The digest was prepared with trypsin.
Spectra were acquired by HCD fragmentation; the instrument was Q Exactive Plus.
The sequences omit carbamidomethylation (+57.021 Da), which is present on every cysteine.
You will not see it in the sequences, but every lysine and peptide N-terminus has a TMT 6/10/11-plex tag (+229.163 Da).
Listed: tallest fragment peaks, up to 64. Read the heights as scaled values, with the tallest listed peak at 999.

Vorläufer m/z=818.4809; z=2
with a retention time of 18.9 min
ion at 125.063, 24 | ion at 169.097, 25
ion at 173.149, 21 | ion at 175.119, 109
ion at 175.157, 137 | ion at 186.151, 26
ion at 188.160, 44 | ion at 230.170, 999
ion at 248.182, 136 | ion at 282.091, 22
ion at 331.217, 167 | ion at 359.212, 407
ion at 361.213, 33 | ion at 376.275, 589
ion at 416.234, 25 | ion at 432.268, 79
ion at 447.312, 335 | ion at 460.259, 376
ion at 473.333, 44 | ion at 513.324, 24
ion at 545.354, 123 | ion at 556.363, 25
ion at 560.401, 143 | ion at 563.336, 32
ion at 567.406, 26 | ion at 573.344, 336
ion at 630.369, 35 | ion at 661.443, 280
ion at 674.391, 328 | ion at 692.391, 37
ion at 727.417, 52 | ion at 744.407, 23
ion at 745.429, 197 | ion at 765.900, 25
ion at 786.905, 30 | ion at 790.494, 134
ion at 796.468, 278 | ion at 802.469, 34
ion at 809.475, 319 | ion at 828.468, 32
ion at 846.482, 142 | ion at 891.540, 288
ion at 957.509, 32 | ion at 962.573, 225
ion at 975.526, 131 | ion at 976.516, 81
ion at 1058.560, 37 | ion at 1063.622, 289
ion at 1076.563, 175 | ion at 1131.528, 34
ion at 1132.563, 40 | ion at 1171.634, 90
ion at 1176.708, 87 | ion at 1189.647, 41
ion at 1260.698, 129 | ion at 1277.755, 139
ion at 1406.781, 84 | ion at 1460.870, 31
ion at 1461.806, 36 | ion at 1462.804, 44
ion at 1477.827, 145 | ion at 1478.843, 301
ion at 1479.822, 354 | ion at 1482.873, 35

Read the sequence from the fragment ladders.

Precursor (2+) at m/z 818.4809: neutral mass 1634.947 Da.

The y series is read from the C-terminus and starts from water plus a proton (19.018):
y1 376.275: +357.257 = K(+229.16)
y2 447.312: +71.037 = A
y3 560.401: +113.089 = L/I
y4 661.443: +101.042 = T
y5 790.494: +129.051 = E
y6 891.540: +101.046 = T
y7 962.573: +71.033 = A
y8 1063.622: +101.049 = T
y9 1176.708: +113.086 = L/I
y10 1277.755: +101.047 = T
MH+ minus the last y ion: 358.20 = E with the terminal +229.16

The b ladder begins at 1.007 (a proton) and is read from the N-terminus:
b1 359.212: +358.205 = E with the terminal +229.16
b2 460.259: +101.047 = T
b3 573.344: +113.085 = L/I
b4 674.391: +101.047 = T
b5 745.429: +71.038 = A
b6 846.482: +101.053 = T
b7 975.526: +129.044 = E
b8 1076.563: +101.037 = T
b9 1189.647: +113.084 = L/I
b10 1260.698: +71.051 = A
From the end of the b ladder to the whole peptide (MH+, less water): 357.25 = K(+229.16)

The spectrum is assigned to ETLTATETLAK, calculated mass 1634.950 Da. These steps cannot tell L from I.

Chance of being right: 0.99
Ion assignments: whole tag (230.170), y1 (376.275), b1 (359.212), b2 (460.259), b3 (573.344), y2 (447.312), b4 (674.391), p-H2O^2 (809.475), y8 (1063.622), y6 (891.540), y4 (661.443), y7 (962.573), b5 (745.429), b8 (1076.563), a1 (331.217), y3 (560.401), b6 (846.482), y10 (1277.755), y5 (790.494), b7 (975.526), b10 (1260.698), a3 (545.354), b9-H2O (1171.634), y9 (1176.708), a2 (432.268), b5-H2O (727.417), b9 (1189.647), b8-H2O (1058.560), y10-H2O^2 (630.369), b6-H2O (828.468), b7-H2O (957.509)